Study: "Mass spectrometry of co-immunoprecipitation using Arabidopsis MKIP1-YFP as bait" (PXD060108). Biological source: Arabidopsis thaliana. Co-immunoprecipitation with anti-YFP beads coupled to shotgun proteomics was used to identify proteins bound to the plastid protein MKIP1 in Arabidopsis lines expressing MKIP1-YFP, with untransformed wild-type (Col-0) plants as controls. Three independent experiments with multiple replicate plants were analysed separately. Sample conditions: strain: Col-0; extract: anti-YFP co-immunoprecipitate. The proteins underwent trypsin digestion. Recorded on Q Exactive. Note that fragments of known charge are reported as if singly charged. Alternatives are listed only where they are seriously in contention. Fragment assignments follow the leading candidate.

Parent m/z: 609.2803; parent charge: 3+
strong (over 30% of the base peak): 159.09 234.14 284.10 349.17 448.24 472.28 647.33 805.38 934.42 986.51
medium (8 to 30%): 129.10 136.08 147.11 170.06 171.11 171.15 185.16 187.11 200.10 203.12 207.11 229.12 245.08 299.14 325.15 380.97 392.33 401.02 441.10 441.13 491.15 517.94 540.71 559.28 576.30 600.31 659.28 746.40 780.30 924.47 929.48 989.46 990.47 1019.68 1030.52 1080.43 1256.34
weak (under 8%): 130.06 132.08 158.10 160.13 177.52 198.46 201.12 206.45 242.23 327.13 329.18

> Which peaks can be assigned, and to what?
y1+ +K = 147.11 | y2+ +S = 234.14 | y3+ +D = 349.17 | y4+ +V = 448.24 | y5+ +Q = 576.30 | y6+ +A = 647.33 | y7+ +V = 746.40 | y9+ +ED = 990.47 | b8+ = 1080.43 | b8++ = 540.71 | y1-H2O+ = 129.10 | y5-NH3+ = 559.28 | b2-NH3+ = 284.10 | int. VA = 171.11 | int. AQ = 200.10 | int. DE = 245.08 | immonium Y = 136.08 | immonium W = 159.09

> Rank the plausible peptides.
WNYKDEEDVAQVDSK
Probability: 99%
Other possibilities: none in contention

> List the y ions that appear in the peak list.
y1, y2, y3, y4, y5, y6, y7 and y9.